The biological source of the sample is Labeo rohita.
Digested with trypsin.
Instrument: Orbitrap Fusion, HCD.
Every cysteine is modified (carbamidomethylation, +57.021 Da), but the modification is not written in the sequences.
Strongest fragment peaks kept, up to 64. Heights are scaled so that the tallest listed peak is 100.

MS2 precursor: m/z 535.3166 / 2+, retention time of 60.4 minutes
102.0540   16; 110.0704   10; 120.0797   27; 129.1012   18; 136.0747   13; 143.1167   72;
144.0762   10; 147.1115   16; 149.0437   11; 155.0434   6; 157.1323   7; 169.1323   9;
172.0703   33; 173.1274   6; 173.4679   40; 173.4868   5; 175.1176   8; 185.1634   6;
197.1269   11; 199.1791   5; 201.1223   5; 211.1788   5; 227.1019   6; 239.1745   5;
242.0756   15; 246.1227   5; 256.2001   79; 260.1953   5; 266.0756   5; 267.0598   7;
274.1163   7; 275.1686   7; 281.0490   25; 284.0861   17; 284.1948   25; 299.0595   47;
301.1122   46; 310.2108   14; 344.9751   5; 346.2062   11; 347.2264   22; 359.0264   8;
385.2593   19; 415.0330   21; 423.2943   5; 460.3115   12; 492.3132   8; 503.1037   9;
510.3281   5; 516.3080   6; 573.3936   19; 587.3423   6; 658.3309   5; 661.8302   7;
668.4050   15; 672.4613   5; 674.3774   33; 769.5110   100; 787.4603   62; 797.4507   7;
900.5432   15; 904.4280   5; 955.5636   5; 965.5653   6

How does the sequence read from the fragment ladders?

The precursor is at m/z 535.3166, its charge is 2+, and its neutral mass is 1068.619 Da.

y series from the C-terminal end, starting value H2O + H+ (19.018):
y1 147.1115: +128.0937 = K
y2 260.1953: +113.0838 = L/I
y3 347.2264: +87.0311 = S
y4 460.3115: +113.0851 = L/I
y5 573.3936: +113.0821 = L/I
y6 672.4613: +99.0677 = V
y7 769.5110: +97.0497 = P
Subtract the last y ion from the whole peptide (MH+): 300.11 = maybe H + Y, or N + W; order not shown

b-ion ladder, read starting at the N-terminus, from a single proton (1.007):
b2 172.0703: +171.0630 = maybe G + N; order not shown
b3 301.1122: +129.0419 = E

Putting the steps together: <171.0630>EPVLLSLK. This is not a full sequence. L is written for L/I.

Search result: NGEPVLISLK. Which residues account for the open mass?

171.0630: NG, 171.064 by calculation
Its calculated mass is 1068.618 Da, and the precursor gives 1068.619.

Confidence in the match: secure
Ions assigned:
102.0540	immonium E
129.1012	y1-H2O
144.0762	a2
147.1115	y1
155.0434	b2-NH3
172.0703	b2
260.1953	y2
284.0861	b3-NH3
301.1122	b3
310.2108	int. PVL
347.2264	y3
385.2593	y7++
423.2943	int. PVLI
460.3115	y4
510.3281	int. PVLIS
573.3936	y5
672.4613	y6
769.5110	y7